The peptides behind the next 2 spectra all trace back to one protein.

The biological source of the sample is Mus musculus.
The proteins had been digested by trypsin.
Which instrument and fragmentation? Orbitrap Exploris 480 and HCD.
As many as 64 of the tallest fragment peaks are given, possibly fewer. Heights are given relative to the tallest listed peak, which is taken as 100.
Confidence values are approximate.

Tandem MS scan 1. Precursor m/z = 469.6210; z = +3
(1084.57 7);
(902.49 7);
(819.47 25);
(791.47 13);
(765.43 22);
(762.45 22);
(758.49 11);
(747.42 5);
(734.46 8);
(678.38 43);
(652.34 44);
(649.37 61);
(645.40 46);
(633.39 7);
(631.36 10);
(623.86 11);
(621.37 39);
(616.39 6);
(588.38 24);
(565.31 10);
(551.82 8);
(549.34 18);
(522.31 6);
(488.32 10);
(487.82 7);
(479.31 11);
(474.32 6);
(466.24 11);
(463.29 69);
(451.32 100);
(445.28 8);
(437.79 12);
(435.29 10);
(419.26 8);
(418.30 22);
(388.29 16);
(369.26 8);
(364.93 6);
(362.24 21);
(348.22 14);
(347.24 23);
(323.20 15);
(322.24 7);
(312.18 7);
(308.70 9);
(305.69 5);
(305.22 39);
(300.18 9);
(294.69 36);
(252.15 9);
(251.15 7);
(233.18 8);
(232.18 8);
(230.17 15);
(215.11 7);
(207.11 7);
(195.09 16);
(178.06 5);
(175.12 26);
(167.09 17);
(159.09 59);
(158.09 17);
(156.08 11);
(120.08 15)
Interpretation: (tmtpro)-GTWLGHK(tmtpro)
Confidence: 99%
Peak identities: 159.09 Imm-W; 167.09 int(GH-CO); 195.09 int(GH); 294.69 y_2²⁺; 305.22 cleaved tag; 323.20 y_3²⁺; 362.24 b_1; 435.29 a_2; 445.28 b_2-H2O; 451.32 y_1; 463.29 b_2; 588.38 y_2; 621.37 a_3; 631.36 b_3-H2O; 645.40 y_3; 649.37 b_3; 734.46 a_4; 758.49 y_4; 762.45 b_4; 819.47 b_5

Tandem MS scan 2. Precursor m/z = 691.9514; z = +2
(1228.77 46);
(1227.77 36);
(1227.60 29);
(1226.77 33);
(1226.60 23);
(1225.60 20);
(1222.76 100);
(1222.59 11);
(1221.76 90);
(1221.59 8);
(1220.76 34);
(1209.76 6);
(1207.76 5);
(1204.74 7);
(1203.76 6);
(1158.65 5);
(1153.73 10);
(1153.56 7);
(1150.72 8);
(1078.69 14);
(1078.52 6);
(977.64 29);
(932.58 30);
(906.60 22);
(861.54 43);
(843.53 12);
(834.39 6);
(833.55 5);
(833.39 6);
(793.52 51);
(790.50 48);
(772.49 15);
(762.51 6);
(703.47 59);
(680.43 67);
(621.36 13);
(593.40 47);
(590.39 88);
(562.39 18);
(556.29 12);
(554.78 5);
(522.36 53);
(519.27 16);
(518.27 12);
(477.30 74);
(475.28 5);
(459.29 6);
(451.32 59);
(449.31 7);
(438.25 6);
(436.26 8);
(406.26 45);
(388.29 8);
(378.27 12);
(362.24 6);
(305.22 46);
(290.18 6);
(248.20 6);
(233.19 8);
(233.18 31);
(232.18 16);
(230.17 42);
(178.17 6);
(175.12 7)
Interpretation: (tmtpro)-TALLSAAK(tmtpro)
Confidence: 99%
Peak identities: 305.22 cleaved tag; 378.27 a_1; 406.26 b_1; 449.31 a_2; 451.32 y_1; 459.29 b_2-H2O; 477.30 b_2; 522.36 y_2; 562.39 a_3; 590.39 b_3; 593.40 y_3; 680.43 y_4; 703.47 b_4; 762.51 a_5; 772.49 b_5-H2O; 790.50 b_5; 793.52 y_5; 833.55 a_6; 843.53 b_6-H2O; 861.54 b_6; 906.60 y_6; 932.58 b_7; 977.64 y_7

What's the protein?
Diacylglycerol lipase-alpha (Dagla, Q6WQJ1).

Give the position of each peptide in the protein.
GTWLGHK (424-430), TALLSAAK (672-679).

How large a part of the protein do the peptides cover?
In residues: 15 of 1044, or 1%.